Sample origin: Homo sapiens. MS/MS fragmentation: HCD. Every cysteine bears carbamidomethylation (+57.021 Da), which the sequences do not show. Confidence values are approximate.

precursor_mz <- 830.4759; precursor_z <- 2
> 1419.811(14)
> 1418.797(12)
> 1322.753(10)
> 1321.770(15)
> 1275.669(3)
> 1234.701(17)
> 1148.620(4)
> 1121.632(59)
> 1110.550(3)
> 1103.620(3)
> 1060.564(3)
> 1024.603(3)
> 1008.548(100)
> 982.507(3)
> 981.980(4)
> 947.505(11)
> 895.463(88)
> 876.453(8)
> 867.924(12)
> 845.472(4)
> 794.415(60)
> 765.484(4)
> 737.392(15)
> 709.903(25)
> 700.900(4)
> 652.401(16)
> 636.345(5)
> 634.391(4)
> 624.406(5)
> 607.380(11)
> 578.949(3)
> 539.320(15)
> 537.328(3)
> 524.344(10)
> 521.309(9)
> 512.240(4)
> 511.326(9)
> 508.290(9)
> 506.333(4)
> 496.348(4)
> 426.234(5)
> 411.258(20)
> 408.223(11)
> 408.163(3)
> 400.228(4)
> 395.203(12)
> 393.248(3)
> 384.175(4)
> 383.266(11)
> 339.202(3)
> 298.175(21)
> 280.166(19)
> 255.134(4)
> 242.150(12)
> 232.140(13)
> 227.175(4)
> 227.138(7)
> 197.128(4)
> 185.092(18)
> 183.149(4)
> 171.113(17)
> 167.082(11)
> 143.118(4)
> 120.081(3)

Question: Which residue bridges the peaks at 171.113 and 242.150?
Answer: The observed gap, 71.037, agrees with the residue mass of alanine (A), 71.037.

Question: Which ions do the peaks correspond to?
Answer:
1008.548: y9
895.463: y8
794.415: y7
1121.632: y10
709.903: y13^2
298.175: internal PSL
411.258: internal PSLL
280.166: internal PSL-18
185.092: internal PS
171.113: b2
1234.701: y11
652.401: b7
539.320: b6
737.392: y6
1419.811: y13+i
232.140: y2
1418.797: y13
395.203: y3
242.150: b3
167.082: internal PS-18
408.223: b5-18
524.344: internal PSLLL
521.309: b6-18
508.290: y4
511.326: a6
426.234: b5
624.406: a7
636.345: y5
634.391: b7-18
700.900: y13-18^2
143.118: a2
227.175: internal LL
765.484: b8
1103.620: y10-18
339.202: b4
1024.603: b11

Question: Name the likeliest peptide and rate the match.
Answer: LGAPSLLLTGTQLYGR 0.99

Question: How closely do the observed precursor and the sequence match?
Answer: Compared with the calculated m/z (830.4751), the error amounts to +1.0 ppm.

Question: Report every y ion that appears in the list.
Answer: y2, y3, y4, y5, y6, y7, y8, y9, y10, y11 and y13.

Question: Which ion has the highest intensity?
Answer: The peak at m/z 1008.548 belongs to y9, i.e. the last 9 residues (LTGTQLYGR), charge 1+.